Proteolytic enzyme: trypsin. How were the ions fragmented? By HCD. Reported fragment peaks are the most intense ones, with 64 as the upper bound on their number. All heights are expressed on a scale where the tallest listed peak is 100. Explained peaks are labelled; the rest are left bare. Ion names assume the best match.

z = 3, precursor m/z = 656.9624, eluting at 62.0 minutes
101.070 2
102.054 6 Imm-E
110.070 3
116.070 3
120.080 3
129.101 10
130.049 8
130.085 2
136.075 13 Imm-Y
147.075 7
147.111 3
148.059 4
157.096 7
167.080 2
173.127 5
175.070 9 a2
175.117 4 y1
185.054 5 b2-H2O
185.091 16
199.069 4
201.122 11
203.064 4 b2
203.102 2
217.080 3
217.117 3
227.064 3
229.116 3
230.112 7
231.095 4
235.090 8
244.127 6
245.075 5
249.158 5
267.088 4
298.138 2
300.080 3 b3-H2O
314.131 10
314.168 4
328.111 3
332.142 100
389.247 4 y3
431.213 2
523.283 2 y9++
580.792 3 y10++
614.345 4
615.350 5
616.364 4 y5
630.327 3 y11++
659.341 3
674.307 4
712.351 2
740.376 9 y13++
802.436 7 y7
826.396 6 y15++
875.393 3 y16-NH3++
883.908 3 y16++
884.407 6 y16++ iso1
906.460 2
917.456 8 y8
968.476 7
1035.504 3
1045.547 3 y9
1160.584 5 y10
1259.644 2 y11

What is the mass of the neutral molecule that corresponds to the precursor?
Take the m/z, subtract 1.00728, multiply what remains by 3, and you get 1967.865 Da.

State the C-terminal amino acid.
Residue: arginine (R).

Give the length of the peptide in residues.
The peptide is 18 residues long.

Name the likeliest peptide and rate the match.
DSDGDGYVDKDGENLTIR
How sure: near certain, 99%

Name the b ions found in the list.
b2.